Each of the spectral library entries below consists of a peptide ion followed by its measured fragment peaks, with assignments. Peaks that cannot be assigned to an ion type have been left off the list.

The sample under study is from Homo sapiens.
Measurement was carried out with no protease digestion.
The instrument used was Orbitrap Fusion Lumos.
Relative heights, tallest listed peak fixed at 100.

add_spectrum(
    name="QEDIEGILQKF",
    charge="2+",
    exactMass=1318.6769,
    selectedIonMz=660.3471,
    mz=[120.080, 230.113, 241.081, 242.149, 257.161, 258.108, 294.180, 355.125, 356.108, 404.227, 405.213, 422.239, 468.207, 469.191, 535.322, 598.236, 654.273, 655.258, 705.425, 767.357, 816.460, 817.447, 834.471, 880.439, 947.552, 1008.499, 1062.574],
    RelativeIntensity=[23, 26, 25, 26, 16, 21, 77, 14, 23, 11, 16, 21, 12, 47, 64, 21, 27, 17, 75, 41, 25, 20, 100, 33, 17, 71, 75],
    annotation=["F immonium", "a2", "b2-NH3", "internal LQ", "internal QK", "b2", "y2", "b3-H2O", "b3-NH3", "y3-H2O", "y3-NH3", "y3", "b4-H2O", "b4-NH3", "y4", "b5-NH3", "b6-H2O", "b6-NH3", "y6", "b7-H2O", "y7-H2O", "y7-NH3", "y7", "b8-H2O", "y8", "b9-H2O", "y9"]
)
Chance of being right: 99%

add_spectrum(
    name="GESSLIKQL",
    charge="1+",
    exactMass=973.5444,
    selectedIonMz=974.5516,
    mz=[187.071, 242.149, 260.160, 270.144, 274.103, 288.155, 343.124, 361.134, 370.245, 388.254, 401.240, 446.223, 456.207, 474.218, 483.328, 501.337, 559.306, 569.293, 587.303, 825.445, 826.430, 843.456, 956.543, 957.530],
    RelativeIntensity=[27, 36, 34, 41, 22, 19, 50, 20, 17, 100, 12, 76, 83, 79, 7, 20, 26, 22, 23, 32, 11, 70, 9, 15],
    annotation=["b2", "y2-H2O", "y2", "internal SSL-H2O", "b3", "internal SSL", "b4-H2O", "b4", "y3-H2O", "y3", "internal SSLI", "a5", "b5-H2O", "b5", "y4-H2O", "y4", "a6", "b6-H2O", "b6", "b8-H2O", "b8-NH3", "b8", "precursor-H2O", "precursor-NH3"]
)
Chance of being right: 99%

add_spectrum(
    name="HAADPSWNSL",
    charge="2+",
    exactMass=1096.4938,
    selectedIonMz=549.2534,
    mz=[110.071, 132.102, 159.091, 181.108, 184.072, 201.123, 202.082, 209.103, 219.134, 280.139, 301.128, 315.165, 316.150, 374.164, 377.154, 383.168, 395.166, 492.219, 502.228, 540.250, 540.746, 561.240, 579.251, 737.337, 747.324, 765.329, 861.364, 879.376],
    RelativeIntensity=[8, 17, 42, 6, 5, 8, 19, 21, 39, 6, 12, 20, 15, 10, 5, 4, 76, 4, 3, 4, 8, 44, 100, 17, 25, 72, 9, 47],
    annotation=["H immonium", "y1", "W immonium", "a2", "internal NS-H2O", "y2-H2O", "internal NS", "b2", "y2", "b3", "internal WN", "y3-H2O", "y3-NH3", "b7-H2O++", "b4-H2O", "b7++", "b4", "b5", "y4-NH3", "precursor-H2O++", "precursor-NH3++", "b6-H2O", "b6", "a7", "b7-H2O", "b7", "b8-H2O", "b8"]
)
Chance of being right: 99%